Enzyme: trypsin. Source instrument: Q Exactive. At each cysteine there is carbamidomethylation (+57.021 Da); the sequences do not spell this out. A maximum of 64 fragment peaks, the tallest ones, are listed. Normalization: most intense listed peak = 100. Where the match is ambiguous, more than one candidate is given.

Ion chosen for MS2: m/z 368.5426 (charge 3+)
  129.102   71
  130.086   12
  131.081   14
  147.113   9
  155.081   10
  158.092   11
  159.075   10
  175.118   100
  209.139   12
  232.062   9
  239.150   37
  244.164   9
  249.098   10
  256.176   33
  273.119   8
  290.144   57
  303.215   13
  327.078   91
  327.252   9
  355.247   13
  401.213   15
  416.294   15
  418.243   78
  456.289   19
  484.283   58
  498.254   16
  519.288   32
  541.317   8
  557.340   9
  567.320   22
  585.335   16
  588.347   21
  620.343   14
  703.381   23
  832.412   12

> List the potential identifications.
VRVETTKDR (almost certain)

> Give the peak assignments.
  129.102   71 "n/a"
  130.086   12 "n/a"
  131.081   14 "n/a"
  147.113   9 "n/a"
  155.081   10 "n/a"
  158.092   11 "y1-NH3"
  159.075   10 "n/a"
  175.118   100 "y1"
  209.139   12 "n/a"
  232.062   9 "n/a"
  239.150   37 "b2-NH3"
  244.164   9 "n/a"
  249.098   10 "n/a"
  256.176   33 "b2"
  273.119   8 "y2-NH3"
  290.144   57 "y2"
  303.215   13 "n/a"
  327.078   91 "n/a"
  327.252   9 "a3"
  355.247   13 "b3"
  401.213   15 "y3-NH3"
  416.294   15 "n/a"
  418.243   78 "y3"
  456.289   19 "a4"
  484.283   58 "b4"
  498.254   16 "n/a"
  519.288   32 "y4"
  541.317   8 "n/a"
  557.340   9 "a5"
  567.320   22 "b5-H2O"
  585.335   16 "b5"
  588.347   21 "n/a"
  620.343   14 "y5"
  703.381   23 "n/a"
  832.412   12 "n/a"

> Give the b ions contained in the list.
b2, b3, b4 and b5.

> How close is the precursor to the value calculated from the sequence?
From the calculated m/z, 368.5438, an error of -3.2 ppm follows.

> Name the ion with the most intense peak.
The annotation at m/z 175.118 is y1, which stands for the last residue (R), charge 1+.